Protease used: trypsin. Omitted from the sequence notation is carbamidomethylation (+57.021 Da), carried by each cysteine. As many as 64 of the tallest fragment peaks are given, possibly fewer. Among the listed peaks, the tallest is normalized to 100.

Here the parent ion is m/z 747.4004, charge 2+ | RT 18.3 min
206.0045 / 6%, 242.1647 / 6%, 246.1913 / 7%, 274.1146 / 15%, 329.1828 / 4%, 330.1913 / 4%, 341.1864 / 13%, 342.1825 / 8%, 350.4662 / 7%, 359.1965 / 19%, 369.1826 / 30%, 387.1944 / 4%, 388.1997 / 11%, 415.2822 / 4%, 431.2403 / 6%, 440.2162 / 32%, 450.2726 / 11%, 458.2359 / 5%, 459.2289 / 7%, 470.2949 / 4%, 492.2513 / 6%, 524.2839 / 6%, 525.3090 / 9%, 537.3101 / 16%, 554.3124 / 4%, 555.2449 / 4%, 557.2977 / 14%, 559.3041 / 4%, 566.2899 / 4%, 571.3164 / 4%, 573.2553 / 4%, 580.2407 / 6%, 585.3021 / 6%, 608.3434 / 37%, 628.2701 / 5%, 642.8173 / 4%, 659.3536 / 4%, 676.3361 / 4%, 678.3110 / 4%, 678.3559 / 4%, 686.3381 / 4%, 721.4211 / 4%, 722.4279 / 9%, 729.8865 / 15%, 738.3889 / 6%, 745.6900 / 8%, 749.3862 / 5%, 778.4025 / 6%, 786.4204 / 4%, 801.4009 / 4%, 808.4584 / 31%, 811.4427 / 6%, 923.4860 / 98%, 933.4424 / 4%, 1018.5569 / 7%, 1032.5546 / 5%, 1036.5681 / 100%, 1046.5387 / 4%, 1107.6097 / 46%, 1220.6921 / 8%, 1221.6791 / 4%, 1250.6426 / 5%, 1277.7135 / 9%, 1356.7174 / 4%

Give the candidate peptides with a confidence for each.
ESGLAIDSLASGFVK
Estimated confidence: confident, 99%

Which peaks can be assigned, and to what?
{"450.2726": "y4", "537.3101": "y5", "608.3434": "y6", "721.4211": "y7", "808.4584": "y8", "923.4860": "y9", "1036.5681": "y10", "1107.6097": "y11", "554.3124": "y11 2+", "1220.6921": "y12", "1277.7135": "y13", "571.3164": "b6", "686.3381": "b7", "1018.5569": "y10-H2O", "369.1826": "b4-H2O", "440.2162": "b5-H2O", "738.3889": "prec-H2O 2+", "329.1828": "int SGLA", "359.1965": "int SLAS"}

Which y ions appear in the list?
y4, y5, y6, y7, y8, y9, y10, y11, y12 and y13.

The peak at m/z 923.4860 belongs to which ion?
m/z 923.4860 is identified as y9, representing the last 9 residues (DSLASGFVK), charge 1+.